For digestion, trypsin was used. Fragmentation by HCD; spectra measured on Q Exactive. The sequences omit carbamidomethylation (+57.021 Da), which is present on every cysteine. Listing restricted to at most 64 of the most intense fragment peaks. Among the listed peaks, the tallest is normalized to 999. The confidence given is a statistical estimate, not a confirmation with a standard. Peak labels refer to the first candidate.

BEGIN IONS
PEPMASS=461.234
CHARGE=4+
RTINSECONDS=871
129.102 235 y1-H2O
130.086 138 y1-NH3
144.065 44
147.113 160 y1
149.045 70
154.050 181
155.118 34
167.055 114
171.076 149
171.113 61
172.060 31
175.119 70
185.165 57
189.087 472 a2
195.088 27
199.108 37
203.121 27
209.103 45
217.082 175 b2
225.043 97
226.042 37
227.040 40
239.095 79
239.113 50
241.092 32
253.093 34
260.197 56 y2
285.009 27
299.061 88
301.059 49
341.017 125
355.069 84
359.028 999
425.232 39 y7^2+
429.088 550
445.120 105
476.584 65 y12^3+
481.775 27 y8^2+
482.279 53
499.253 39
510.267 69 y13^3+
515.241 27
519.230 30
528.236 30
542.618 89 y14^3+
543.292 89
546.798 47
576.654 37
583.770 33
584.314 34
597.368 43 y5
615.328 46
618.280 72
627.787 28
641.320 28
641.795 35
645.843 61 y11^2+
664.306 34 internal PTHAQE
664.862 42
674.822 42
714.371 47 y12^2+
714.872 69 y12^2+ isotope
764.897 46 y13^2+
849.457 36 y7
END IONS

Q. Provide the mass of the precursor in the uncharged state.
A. Neutral mass: 1840.907 Da; formula: (m/z − 1.00728) × 4.

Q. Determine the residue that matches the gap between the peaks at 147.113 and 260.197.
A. The spacing comes out at 113.084. That corresponds to leucine or isoleucine (L/I), residue mass 113.084.

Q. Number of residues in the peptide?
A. It contains 16 residues.

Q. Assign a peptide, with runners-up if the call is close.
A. {"SEPTHAQELHDHSLLK": "99%"}

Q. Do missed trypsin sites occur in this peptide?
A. Missed sites: 0.